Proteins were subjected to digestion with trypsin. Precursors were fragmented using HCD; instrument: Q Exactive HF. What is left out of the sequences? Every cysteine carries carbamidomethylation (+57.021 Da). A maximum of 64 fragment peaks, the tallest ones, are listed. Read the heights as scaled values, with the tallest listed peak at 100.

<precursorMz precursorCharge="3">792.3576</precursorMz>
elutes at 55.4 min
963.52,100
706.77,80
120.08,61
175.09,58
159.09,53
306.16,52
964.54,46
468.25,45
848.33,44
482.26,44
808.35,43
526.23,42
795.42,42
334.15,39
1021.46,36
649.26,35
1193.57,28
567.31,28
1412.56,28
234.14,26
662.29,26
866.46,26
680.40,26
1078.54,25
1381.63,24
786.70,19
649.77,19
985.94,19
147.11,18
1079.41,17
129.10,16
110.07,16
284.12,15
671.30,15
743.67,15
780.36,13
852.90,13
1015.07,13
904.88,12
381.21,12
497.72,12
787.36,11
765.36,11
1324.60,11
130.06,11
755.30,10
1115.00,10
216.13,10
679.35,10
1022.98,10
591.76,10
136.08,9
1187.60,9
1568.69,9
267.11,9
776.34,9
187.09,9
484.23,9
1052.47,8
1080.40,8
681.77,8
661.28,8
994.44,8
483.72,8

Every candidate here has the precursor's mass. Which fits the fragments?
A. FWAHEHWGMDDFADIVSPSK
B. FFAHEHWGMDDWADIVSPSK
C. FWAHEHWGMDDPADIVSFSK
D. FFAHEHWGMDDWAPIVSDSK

Option C: FWAHEHWGMDDPADIVSFSK. In terms of matched b and y ions, the counts are 21 for A, 2 for B, 30 for C and 3 for D.

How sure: firm, 99%
Assigned peaks: H immonium (110.07), F immonium (120.08), y(1)-H2O (129.10), y(1) (147.11), W immonium (159.09), y(2)-H2O (216.13), y(2) (234.14), int(HE) (267.11), int(DPA) (284.12), a(2) (306.16), b(2) (334.15), y(3) (381.21), y(4) (468.25), y(9)++ (482.26), b(7)++ (497.72), b(8)++ (526.23), y(5) (567.31), b(9)++ (591.76), b(10)++ (649.26), b(5) (671.30), y(6) (680.40), b(11)++ (706.77), b(12)++ (755.30), a(6) (780.36), y(7) (795.42), b(6) (808.35), b(14)++ (848.33), y(15)++ (852.90), y(8) (866.46), b(15)++ (904.88), y(9) (963.52), y(17)++ (985.94), b(7) (994.44), y(18)++ (1021.46), y(10) (1078.54), y(11) (1193.57), y(12) (1324.60), y(13) (1381.63), b(11) (1412.56)